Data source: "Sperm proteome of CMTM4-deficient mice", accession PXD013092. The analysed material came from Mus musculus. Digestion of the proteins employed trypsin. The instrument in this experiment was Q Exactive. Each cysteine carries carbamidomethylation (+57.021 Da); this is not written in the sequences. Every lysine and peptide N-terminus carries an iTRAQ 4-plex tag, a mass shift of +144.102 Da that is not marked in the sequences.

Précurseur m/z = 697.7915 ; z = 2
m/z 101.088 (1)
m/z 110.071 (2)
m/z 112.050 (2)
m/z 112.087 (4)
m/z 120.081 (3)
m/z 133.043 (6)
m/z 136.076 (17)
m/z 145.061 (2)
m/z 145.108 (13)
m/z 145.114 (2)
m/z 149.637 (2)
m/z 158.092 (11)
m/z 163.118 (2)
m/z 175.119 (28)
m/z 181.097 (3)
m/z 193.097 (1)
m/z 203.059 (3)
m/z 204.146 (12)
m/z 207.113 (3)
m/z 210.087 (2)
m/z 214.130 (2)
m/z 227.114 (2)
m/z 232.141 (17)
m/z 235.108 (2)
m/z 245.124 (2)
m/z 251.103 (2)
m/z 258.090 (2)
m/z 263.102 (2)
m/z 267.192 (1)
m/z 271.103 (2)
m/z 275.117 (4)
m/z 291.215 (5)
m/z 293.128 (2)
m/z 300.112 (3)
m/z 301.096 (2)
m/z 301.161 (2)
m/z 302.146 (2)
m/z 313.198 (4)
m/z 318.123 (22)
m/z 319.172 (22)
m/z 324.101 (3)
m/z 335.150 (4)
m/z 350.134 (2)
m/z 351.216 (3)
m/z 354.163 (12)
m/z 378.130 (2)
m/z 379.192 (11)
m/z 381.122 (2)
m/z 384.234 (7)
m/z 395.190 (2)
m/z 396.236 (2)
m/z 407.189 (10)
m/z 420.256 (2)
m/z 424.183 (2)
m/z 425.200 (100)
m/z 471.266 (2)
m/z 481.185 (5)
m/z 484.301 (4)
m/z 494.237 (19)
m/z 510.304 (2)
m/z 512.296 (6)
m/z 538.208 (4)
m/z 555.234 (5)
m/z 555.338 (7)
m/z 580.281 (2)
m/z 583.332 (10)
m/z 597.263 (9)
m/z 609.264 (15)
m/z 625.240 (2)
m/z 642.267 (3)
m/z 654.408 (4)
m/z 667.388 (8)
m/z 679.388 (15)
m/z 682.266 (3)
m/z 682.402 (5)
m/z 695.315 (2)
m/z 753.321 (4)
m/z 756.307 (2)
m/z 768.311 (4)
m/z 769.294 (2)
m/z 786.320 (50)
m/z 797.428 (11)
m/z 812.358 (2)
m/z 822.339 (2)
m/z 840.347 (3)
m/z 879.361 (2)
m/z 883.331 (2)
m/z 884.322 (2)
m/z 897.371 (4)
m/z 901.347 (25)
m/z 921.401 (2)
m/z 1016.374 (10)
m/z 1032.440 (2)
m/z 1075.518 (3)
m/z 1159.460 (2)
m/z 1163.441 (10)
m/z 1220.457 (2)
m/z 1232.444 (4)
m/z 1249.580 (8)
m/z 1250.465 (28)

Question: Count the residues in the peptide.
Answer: A total of 11 residues.

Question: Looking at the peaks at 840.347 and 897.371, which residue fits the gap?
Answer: Difference 57.024, in line with glycine (G) (residue mass 57.021).

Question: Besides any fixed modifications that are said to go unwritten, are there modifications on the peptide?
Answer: No modifications to list.

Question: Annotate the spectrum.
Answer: y1+ +R at 175.119, y2+ +C at 335.150, y4+ +GY at 555.234, y5+ +S at 642.267, y7+ +SG at 786.320, y8+ +D at 901.347, y9+ +D at 1016.374, y10+ +F at 1163.441, b1+ +S at 232.141, b3+ +FD at 494.237, b4+ +D at 609.264, b6+ +SG at 753.321, b7+ +S at 840.347, b8+ +G at 897.371, b10+ +YC at 1220.457, y1-NH3+ at 158.092, y2-NH3+ at 318.123, y3-NH3+ at 481.185, y4-NH3+ at 538.208, y5-NH3+ at 625.240, y6-NH3+ at 682.266, y7-H2O+ at 768.311, y7-NH3+ at 769.294, y8-H2O+ at 883.331, y8-NH3+ at 884.322, b7-H2O+ at 822.339, b8-H2O+ at 879.361, a1+ at 204.146, a2+ at 351.216, a7+ at 812.358, SG internal at 145.061, FD-CO internal at 235.108, FD internal at 263.102, YC internal at 324.101, FDD internal at 378.130, GYC internal at 381.122, imm. R-NH3 at 112.087, imm. F at 120.081, imm. C(cam) at 133.043, imm. Y at 136.076, tag ion at 145.108

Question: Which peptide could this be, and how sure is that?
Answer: SFDDSGSGYCR
Match confidence: 99%